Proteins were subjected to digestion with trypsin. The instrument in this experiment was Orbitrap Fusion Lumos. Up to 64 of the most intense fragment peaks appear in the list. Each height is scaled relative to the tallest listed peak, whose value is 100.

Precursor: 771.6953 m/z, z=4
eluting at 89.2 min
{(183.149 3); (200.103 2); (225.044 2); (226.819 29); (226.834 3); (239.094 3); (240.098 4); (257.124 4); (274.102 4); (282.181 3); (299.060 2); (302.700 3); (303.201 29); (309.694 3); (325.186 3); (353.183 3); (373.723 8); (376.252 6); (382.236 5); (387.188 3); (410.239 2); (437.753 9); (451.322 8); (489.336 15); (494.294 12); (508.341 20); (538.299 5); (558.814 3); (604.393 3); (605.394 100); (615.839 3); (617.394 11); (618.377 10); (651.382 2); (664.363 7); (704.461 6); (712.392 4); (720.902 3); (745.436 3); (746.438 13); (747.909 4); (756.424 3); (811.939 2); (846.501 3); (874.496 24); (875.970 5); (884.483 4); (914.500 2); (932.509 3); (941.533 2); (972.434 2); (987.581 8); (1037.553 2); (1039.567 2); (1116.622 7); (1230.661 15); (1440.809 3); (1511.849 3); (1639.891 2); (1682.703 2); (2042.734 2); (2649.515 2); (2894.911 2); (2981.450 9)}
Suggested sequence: [TMTpro]-AIQ[Deamidated]QQIENPLAQQILSGELVPGK[TMTpro]
ID confidence: 80%
Alternative assignments: [TMTpro]-AIQQ[Deamidated]QIENPLAQQILSGELVPGK[TMTpro] (prob. 20%)
Positional isomers that this scan does not fully resolve.
Ion assignments for the leading candidate:
* 200.103 = internal-AQ
* 257.124 = internal-QQ
* 274.102 = internal-SGE
* 282.181 = internal-PLA
* 303.201 = y3++
* 325.186 = internal-NPL
* 376.252 = b1
* 387.188 = internal-LSGE
* 410.239 = internal-PLAQ
* 451.322 = y1
* 489.336 = b2
* 508.341 = y2
* 538.299 = internal-PLAQQ
* 605.394 = y3
* 618.377 = b3
* 651.382 = internal-PLAQQI
* 704.461 = y4
* 746.438 = b4
* 846.501 = a5
* 874.496 = b5
* 987.581 = b6
* 1116.622 = b7
* 1230.661 = b8
* 1440.809 = b10
* 1511.849 = b11
* 1639.891 = b12